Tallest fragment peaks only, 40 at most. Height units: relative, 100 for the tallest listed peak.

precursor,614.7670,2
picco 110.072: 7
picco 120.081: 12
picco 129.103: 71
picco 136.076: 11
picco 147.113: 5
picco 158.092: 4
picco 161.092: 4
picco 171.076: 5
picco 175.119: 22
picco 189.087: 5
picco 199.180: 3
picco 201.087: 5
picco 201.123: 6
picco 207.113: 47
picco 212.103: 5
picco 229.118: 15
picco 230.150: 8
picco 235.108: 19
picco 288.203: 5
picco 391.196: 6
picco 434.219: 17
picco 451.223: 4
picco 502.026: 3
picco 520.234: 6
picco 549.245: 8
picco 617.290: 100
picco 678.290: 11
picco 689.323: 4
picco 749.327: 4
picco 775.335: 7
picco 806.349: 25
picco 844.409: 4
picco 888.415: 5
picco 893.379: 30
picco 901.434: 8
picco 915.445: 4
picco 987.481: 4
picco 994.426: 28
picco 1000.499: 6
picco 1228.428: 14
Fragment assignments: [(175.119, "y1 +R"), (434.219, "y4 +GMA"), (549.245, "y5 +D"), (678.290, "y6 +E"), (749.327, "y7 +A"), (806.349, "y8 +G"), (893.379, "y9 +S"), (994.426, "y10 +T"), (235.108, "b2 +SF"), (158.092, "y1-NH3"), (207.113, "a2"), (161.092, "internal TS-CO"), (171.076, "internal TS-H2O"), (189.087, "internal TS"), (201.087, "internal AE"), (120.081, "imm(F)")]
ID: SFTSGAEDGMAR
Chance of being right: 0.99
Formula: C49H77N15O20S; Precursor mass error: +0.4 ppm; Matched intensity: 44%; Cleavages seen: 8 of 11; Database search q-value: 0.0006; Source protein: Serine-threonine kinase receptor-associated protein (Tb11.42.0004, Q386X0); Protein's organism: Trypanosoma brucei; Measured neutral mass: 1227.519 Da

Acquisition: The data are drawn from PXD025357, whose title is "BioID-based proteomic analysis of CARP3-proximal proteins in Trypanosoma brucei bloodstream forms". The sample was sourced from Trypanosoma brucei. The study asks which proteins lie close to the flagellar tip protein CARP3, which is needed for social motility and tsetse fly salivary gland colonization in Trypanosoma brucei. The sample: material: cells; time: bloodstream form. The protease used was trypsin. MS used: Q Exactive. Fragment peaks have been charge-reduced to 1+ wherever their charge could be determined.